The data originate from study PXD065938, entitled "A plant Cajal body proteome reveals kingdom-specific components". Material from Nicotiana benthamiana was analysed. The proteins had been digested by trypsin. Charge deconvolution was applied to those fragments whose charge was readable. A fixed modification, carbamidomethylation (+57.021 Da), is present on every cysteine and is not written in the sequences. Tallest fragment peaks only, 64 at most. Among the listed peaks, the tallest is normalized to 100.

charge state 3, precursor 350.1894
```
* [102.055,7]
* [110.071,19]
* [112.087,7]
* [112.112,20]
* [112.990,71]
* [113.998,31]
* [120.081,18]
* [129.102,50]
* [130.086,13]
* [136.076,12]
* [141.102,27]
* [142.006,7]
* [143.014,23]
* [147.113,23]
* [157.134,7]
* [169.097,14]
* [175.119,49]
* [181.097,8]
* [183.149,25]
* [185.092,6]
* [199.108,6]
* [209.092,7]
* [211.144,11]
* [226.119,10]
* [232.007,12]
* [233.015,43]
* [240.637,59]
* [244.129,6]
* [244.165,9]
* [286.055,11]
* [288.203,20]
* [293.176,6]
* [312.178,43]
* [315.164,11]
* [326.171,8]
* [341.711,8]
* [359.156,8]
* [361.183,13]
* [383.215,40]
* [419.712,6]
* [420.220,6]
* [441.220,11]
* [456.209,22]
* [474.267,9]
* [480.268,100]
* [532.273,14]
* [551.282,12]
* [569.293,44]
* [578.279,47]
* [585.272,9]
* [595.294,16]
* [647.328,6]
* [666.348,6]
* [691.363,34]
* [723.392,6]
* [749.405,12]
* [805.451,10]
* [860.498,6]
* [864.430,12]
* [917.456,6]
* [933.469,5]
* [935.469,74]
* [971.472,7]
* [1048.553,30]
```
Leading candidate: (+26)-LADKDPAHR
ID confidence: 85%
Modifications: an acetaldehyde adduct on the N-terminus
Calculated monoisotopic mass: 1047.5461 Da
Precursor error: +0.2 ppm
Share of listed intensity explained: 42%
Cleavages seen: 7 of 8
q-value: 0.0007
Precursor neutral mass: 1047.546 Da
Residues the ladder does not order: L1-A2
Fragment ions: 175.119 -> y1, 312.178 -> y2, 383.215 -> y3, 480.268 -> y4, 240.637 -> y4++, 595.294 -> y5, 723.392 -> y6, 419.712 -> y7++, 211.144 -> b2, 326.171 -> b3, 569.293 -> b5, 666.348 -> b6, 551.282 -> b5-H2O, 112.112 -> a1, 183.149 -> a2, 1048.553 -> p, 315.164 -> internal ADK, 359.156 -> internal DKD, 456.209 -> internal DKDP, 110.071 -> imm(H), 112.087 -> imm(R-NH3)